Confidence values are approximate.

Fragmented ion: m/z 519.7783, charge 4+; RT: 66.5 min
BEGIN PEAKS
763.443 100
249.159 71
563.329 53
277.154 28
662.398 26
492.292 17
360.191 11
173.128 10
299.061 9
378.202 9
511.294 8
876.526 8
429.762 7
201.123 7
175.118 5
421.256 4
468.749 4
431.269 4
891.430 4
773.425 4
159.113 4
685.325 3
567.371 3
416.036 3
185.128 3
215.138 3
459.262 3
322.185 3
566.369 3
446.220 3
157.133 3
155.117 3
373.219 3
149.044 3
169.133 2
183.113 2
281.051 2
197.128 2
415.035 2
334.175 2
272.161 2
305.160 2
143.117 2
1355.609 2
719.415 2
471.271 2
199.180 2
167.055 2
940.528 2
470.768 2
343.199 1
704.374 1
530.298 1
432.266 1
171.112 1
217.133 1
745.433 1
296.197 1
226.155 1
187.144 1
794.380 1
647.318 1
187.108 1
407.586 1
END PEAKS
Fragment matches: 647.318 (y5); 794.380 (y6 +F); 891.430 (y7 +P); 446.220 (y7^2); 171.112 (b2 +VA); 704.374 (b6); 143.117 (a2)
Candidates:
* VAFRETITAPVPFDFTHK	0.90
Modified residues: none
Elemental formula: C98H146N24O26
Calculated monoisotopic mass: 2075.0840 Da
Precursor mass error: +0.0 ppm
Intensity explained: 3%
Cleavages seen: 5 of 17
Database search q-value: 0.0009
Protein: Elongation factor G, mitochondrial (GFM1, Q96RP9)
Likely also present: YLTVAAVFR (2+, m/z 520.30): 175.118 (y1); 277.154 (b2); 322.185 (y2); 378.202 (b3); 421.256 (y3); 492.292 (y4); 563.329 (y5); 662.398 (y6); 763.443 (y7); 876.526 (y8)

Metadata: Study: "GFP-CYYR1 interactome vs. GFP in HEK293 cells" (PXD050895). Source species: Homo sapiens. GFP-Trap pull-down from transfected HEK293 lysates, on-bead trypsin/LysC digestion, C18 StageTip desalting; nanoLC (50 cm C18, 91 min gradient) on Q Exactive HF-X, data-dependent top-20 HCD, label-free quantification. The sample: strain: HEK293; material: cell lysate; extract: GFP-Trap affinity pull-down. The digesting enzyme was trypsin. Run on Q Exactive HF-X, fragmented with HCD.